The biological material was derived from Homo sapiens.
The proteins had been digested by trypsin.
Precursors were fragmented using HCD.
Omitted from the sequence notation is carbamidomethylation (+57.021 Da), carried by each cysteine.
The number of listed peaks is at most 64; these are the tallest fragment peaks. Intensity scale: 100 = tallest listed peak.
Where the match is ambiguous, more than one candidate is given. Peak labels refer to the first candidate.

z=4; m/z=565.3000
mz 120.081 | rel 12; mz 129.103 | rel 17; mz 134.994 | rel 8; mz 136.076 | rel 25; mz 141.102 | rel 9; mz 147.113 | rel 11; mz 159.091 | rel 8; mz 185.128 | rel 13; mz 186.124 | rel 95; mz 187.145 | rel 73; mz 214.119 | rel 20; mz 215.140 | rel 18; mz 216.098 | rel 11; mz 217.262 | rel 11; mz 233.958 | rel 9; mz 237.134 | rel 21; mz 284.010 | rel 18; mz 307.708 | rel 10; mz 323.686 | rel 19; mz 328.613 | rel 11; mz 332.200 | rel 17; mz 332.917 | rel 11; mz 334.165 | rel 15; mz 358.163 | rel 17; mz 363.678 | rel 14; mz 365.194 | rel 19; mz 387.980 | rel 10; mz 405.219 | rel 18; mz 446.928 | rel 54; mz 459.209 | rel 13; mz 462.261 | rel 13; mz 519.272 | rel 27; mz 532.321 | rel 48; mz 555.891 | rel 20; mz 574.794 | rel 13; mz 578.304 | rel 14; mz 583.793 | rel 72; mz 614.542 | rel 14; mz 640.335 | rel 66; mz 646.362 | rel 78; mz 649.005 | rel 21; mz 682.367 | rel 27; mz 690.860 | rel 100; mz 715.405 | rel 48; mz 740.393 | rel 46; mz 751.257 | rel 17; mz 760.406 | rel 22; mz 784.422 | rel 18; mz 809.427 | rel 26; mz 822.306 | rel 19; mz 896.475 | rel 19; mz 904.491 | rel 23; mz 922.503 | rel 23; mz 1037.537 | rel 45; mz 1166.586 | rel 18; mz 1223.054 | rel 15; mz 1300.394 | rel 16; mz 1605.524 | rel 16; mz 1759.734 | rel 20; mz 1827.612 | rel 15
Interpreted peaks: 147.113 -> y1 +K, 532.321 -> y5, 646.362 -> y6 +N, 323.686 -> y6^2, 809.427 -> y7 +Y, 405.219 -> y7^2, 922.503 -> y8 +L, 1037.537 -> y9 +D, 519.272 -> y9^2, 1166.586 -> y10 +E, 583.793 -> y10^2, 640.335 -> y11^2 +L, 690.860 -> y12^2 +T, 740.393 -> y13^2 +V, 649.005 -> y17^3, 214.119 -> b2 +NV, 578.304 -> b5 +VHQ, 129.103 -> y1-H2O, 574.794 -> y10-H2O^2, 760.406 -> b7-H2O, 186.124 -> a2, 187.145 -> internal TL-CO, 215.140 -> internal TL, 237.134 -> internal VH, 358.163 -> internal LED, 365.194 -> internal VHQ, 459.209 -> internal TLED, 136.076 -> immonium Y
Best hit: NVVHQLSVTLEDLYNGATRK selected as M+1 (0.90)
Molecular formula: C98H161N29O32
Explained intensity: 64%
Cleavages seen: 13 of 19
Protein: DnaJ homolog subfamily A member 1 (DNAJA1, P31689)
Location: 106-125
Organism: Homo sapiens
Stretches of unproven order: N1-V2, H4-Q5, L6-S7, G16-R19